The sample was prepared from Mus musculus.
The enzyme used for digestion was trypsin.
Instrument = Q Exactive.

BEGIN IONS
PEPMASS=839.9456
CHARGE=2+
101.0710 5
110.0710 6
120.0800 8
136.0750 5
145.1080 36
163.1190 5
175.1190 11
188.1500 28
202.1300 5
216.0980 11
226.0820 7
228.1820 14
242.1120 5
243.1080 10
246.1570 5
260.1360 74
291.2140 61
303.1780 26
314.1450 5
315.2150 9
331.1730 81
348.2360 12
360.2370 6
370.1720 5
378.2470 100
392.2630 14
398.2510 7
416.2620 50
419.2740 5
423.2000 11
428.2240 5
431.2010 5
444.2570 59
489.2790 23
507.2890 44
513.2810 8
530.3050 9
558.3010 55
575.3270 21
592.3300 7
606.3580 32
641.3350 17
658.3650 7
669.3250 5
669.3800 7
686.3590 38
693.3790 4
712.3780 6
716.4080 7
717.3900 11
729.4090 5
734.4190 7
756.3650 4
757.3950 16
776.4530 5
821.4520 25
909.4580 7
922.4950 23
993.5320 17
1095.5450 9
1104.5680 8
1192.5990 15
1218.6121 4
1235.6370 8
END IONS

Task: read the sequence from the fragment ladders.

Precursor neutral mass is 1677.877 Da (m/z 839.9456, charge state 2+).

y ladder, starting at 19.018 for water plus a proton, read from the C-terminus:
y1 291.2140: +272.1962 = K(+144.10)
y2 378.2470: +87.0330 = S
y3 507.2890: +129.0420 = E
y4 606.3580: +99.0690 = V
y5 734.4190: +128.0610 = Q
y6 821.4520: +87.0330 = S
y7 922.4950: +101.0430 = T
y8 993.5320: +71.0370 = A
y10 1235.6370: +242.1050 = maybe N + Q; order not shown
Remaining mass between the last y ion and MH+: 443.25 = maybe L/I + W, after taking off the terminal +144.10; order not shown

b ions: N-terminus first, starting mass one proton (1.007):
b1 260.1360: +259.1287 = D with the terminal +144.10
b2 331.1730: +71.0370 = A
b3 444.2570: +113.0840 = L/I
b4 558.3010: +114.0440 = N
b5 686.3590: +128.0580 = Q
b6 757.3950: +71.0360 = A

The peptide (itraq4)-DALNQATSQVESK(itraq4) is the match, with a theoretical mass of 1677.878 Da. The mass differences alone cannot distinguish L from I.

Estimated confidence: secure
Fragment matches: {"378.2470": "y2", "331.1730": "b2", "260.1360": "b1", "291.2140": "y1", "444.2570": "b3", "558.3010": "b4", "416.2620": "a3", "507.2890": "y3", "686.3590": "b5", "145.1080": "tag ion", "606.3580": "y4", "303.1780": "a2", "821.4520": "y6", "489.2790": "y3-H2O", "922.4950": "y7", "993.5320": "y8", "757.3950": "b6", "717.3900": "y5-NH3", "216.0980": "int. SQ", "243.1080": "int. NQ", "530.3050": "a4", "1104.5680": "y9-NH3", "1235.6370": "y10", "716.4080": "y5-H2O", "734.4190": "y5", "658.3650": "a5", "360.2370": "y2-H2O", "101.0710": "imm(Q)", "314.1450": "int. NQA", "669.3250": "b5-NH3", "1218.6121": "y10-NH3"}